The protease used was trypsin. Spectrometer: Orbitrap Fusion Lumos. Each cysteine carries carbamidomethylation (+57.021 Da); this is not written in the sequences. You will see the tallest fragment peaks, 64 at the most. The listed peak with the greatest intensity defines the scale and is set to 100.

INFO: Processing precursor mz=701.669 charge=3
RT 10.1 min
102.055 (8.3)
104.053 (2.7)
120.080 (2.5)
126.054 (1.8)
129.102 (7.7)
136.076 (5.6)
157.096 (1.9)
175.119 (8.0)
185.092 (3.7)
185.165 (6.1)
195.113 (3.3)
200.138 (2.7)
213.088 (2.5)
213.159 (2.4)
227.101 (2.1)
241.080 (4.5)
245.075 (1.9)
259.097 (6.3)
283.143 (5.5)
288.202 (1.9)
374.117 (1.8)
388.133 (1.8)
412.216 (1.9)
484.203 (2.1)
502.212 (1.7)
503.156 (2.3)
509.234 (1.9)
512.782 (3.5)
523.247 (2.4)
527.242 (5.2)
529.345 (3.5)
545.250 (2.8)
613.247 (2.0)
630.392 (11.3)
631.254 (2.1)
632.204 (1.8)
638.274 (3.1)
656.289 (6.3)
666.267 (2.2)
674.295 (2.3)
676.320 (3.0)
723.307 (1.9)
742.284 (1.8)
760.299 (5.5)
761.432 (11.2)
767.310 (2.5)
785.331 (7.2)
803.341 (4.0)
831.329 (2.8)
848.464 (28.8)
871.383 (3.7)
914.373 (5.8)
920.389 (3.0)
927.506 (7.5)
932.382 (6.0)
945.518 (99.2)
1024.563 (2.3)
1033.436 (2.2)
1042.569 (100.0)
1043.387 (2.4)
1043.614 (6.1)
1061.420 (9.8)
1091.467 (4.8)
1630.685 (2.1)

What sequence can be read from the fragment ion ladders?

In neutral form, the 3+ precursor at m/z 701.669 has a mass of 2101.985 Da.

y-ion ladder, read starting at the C-terminus, from H2O plus a proton (19.018):
y1 175.119: +156.101 = R
y2 288.202: +113.083 = L/I
y4 529.345: +241.143 = a mass that would fit L/I + Q
y5 630.392: +101.047 = T
y6 761.432: +131.040 = M
y7 848.464: +87.032 = S
y8 945.518: +97.054 = P
y9 1042.569: +97.051 = P
Subtract the last y ion from the whole peptide (MH+): 1060.42 = residues not identified by this step

From the N-terminus, the b series, with one proton (1.007) as its origin:
b? 545.250: +544.243 = residues not identified by this step
b? 674.295: +129.045 = E
b? 803.341: +129.046 = E
b? 932.382: +129.041 = E
b? 1061.420: +129.038 = E

These singly charged ions give only part of the sequence: <gap 544.243>EEEEPPSMT<gap 241.143>LR. I and L are not distinguished.

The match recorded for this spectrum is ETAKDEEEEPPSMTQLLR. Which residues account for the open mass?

- ETAKD: calculated 544.249, observed 544.243
- QL: calculated 241.143, observed 241.143
The peptide's calculated mass is 2101.984 Da.

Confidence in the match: 99%
Matched peaks:
- 175.12: y1
- 288.20: y2
- 529.35: y4
- 630.39: y5
- 761.43: y6
- 848.46: y7
- 945.52: y8
- 1042.57: y9
- 545.25: b5
- 674.30: b6
- 803.34: b7
- 932.38: b8
- 1061.42: b9
- 927.51: y8-H2O
- 1024.56: y9-H2O
- 512.78: y9-H2O^2
- 213.09: b2-H2O
- 412.22: b4-H2O
- 527.24: b5-H2O
- 656.29: b6-H2O
- 785.33: b7-H2O
- 914.37: b8-H2O
- 102.06: a1
- 1033.44: a9
- 157.10: int. PS-CO
- 185.09: int. PS
- 195.11: int. PP
- 200.14: int. AK
- 227.10: int. EP
- 245.08: int. DE
- 374.12: int. DEE
- 388.13: int. EEE
- 502.21: int. KDEE
- 104.05: imm(M)